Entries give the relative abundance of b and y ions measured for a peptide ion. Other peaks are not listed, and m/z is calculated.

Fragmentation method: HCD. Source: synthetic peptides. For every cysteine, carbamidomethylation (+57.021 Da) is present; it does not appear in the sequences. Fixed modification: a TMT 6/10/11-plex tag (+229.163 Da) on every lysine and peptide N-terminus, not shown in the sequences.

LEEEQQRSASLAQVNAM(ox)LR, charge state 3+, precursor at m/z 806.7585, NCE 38
175.12 / 33 [y1]
288.20 / 11 [y2]
343.25 / 16 [b1]
472.30 / 18 [b2]
571.80 / 13 [b7++]
601.34 / 27 [b3]
615.32 / 5 [b8++]
620.32 / 3 [y5]
650.84 / 4 [b9++]
694.35 / 14 [b10++]
719.39 / 5 [y6]
730.38 / 23 [b4]
750.90 / 24 [b11++]
780.92 / 2 [y14++]
786.41 / 100 [b12++]
850.44 / 46 [b13++]
858.44 / 14 [b5]
899.98 / 13 [b14++]
918.48 / 4 [y8]
957.00 / 18 [b15++]
986.50 / 6 [b6]
992.52 / 7 [b16++]
1038.51 / 3 [y18++]
1066.04 / 3 [b17++]
1118.60 / 3 [y10]

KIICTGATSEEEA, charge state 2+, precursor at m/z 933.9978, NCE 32
219.10 / 4 [y2]
348.14 / 4 [y3]
477.18 / 2 [y4]
564.21 / 1 [y5]
566.35 / 37 [b6++]
587.43 / 26 [b1]
601.87 / 77 [b7++]
652.39 / 85 [b8++]
665.26 / 2 [y6]
695.91 / 44 [b9++]
700.51 / 21 [b2]
760.43 / 92 [b10++]
813.60 / 25 [b3]
824.95 / 100 [b11++]
889.47 / 54 [b12++]
973.63 / 11 [b4]
1054.40 / 1 [y10]
1074.67 / 8 [b5]
1131.70 / 10 [b6]
1202.73 / 19 [b7]
1303.78 / 10 [b8]
1390.81 / 3 [b9]
1519.86 / 3 [b10]
1648.90 / 1 [b11]

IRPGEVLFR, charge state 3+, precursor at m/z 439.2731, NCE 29
175.12 / 48 [y1]
218.14 / 3 [y3++]
250.18 / 38 [b2++]
267.67 / 3 [y4++]
322.19 / 18 [y2]
327.22 / 3 [b4++]
343.25 / 8 [b1]
391.74 / 31 [b5++]
409.23 / 18 [y7++]
435.27 / 48 [y3]
441.27 / 33 [b6++]
487.28 / 4 [y8++]
497.82 / 100 [b7++]
499.36 / 4 [b2]
534.34 / 43 [y4]
571.35 / 59 [b8++]
663.38 / 11 [y5]
720.40 / 14 [y6]
817.46 / 24 [y7]
881.54 / 4 [b6]
994.62 / 7 [b7]

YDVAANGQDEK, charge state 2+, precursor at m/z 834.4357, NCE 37
376.28 / 34 [y1]
393.23 / 20 [b1]
505.32 / 56 [y2]
508.26 / 100 [b2]
607.33 / 35 [b3]
620.35 / 13 [y3]
678.37 / 38 [b4]
748.40 / 4 [y4]
749.40 / 22 [b5]
805.43 / 20 [y5]
863.45 / 16 [b6]
919.47 / 21 [y6]
920.47 / 13 [b7]
990.51 / 22 [y7]
1048.53 / 6 [b8]
1061.54 / 22 [y8]
1160.61 / 18 [y9]
1163.55 / 22 [b9]
1275.64 / 13 [y10]
1292.60 / 6 [b10]